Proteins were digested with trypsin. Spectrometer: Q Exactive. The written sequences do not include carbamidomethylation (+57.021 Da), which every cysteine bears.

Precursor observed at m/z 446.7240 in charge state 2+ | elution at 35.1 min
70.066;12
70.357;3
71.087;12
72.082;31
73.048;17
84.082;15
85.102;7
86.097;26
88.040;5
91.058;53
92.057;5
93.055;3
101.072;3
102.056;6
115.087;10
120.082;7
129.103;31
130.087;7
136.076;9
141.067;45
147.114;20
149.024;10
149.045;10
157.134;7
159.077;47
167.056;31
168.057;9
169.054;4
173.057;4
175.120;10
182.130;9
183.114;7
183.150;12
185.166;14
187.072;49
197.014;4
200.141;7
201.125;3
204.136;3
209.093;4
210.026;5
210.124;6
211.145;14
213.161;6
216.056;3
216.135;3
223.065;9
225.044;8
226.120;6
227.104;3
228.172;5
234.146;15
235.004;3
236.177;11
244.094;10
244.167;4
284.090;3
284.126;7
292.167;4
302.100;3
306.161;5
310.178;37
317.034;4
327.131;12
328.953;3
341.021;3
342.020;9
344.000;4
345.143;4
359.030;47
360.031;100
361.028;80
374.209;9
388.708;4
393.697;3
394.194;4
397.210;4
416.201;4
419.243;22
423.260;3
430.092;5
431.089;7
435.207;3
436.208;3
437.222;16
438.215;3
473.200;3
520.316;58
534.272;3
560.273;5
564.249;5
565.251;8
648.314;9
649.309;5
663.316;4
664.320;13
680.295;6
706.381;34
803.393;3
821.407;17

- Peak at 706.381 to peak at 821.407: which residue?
  The spacing of 115.026 matches aspartate (D), whose residue mass is 115.027.

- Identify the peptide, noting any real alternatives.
  ADGEPIYK
Confidence: very high

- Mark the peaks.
  70.07 immonium P
84.08 immonium K-NH3
86.10 immonium L/I
88.04 immonium D
102.06 immonium E
129.10 y1-H2O
130.09 y1-NH3
136.08 immonium Y
147.11 y1
159.08 a2
187.07 b2
244.09 b3
284.09 DGE-H2O internal
284.13 GEP internal
292.17 y2-H2O
302.10 DGE internal
310.18 y2
374.21 PIY internal
397.21 GEPI internal
423.26 y3
438.22 precursor-NH3++
520.32 y4
706.38 y6
803.39 y7-H2O
821.41 y7

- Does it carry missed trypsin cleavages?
  The peptide contains none.

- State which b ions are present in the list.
  b2 and b3.